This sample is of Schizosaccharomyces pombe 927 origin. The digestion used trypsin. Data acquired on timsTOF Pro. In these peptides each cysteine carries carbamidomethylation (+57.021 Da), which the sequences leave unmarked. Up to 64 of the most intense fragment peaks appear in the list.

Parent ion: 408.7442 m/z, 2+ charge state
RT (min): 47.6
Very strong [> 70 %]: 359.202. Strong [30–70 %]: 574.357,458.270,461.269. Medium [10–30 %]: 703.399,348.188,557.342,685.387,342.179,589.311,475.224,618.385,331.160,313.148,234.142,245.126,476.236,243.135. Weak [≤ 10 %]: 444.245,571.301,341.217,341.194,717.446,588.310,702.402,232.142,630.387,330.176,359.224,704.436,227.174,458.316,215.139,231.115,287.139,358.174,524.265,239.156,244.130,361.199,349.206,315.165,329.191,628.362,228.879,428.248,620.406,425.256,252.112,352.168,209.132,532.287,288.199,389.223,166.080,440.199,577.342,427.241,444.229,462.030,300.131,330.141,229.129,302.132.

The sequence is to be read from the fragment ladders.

The precursor at m/z 408.7442 with charge 2+ has a neutral mass of 815.474 Da.

y series, read from the C-terminus, starting from water plus a proton (19.018):
y2 234.142: +215.124 = perhaps K + S (order unknown)
y3 348.188: +114.046 = N
y4 461.269: +113.081 = L/I
y5 574.357: +113.088 = L/I
y6 703.399: +129.042 = E
MH+ minus the last y ion: 113.08 = L/I

That gives LELLN{215.124}; these steps do not settle the rest. Leu and Ile weigh the same, so both are written L.

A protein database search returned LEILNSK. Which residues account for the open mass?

215.124 = SK (calculated 215.127)
Total: 815.475 Da calculated, 815.474 Da from the precursor.

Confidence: 99%
Annotated peaks: 215.14 a2; 234.14 y2; 243.14 b2; 315.17 internal LNS; 330.18 y3-H2O; 331.16 y3-NH3; 341.22 internal ILN; 348.19 y3; 428.25 internal ILNS; 444.25 y4-NH3; 461.27 y4; 574.36 y5; 685.39 y6-H2O; 703.40 y6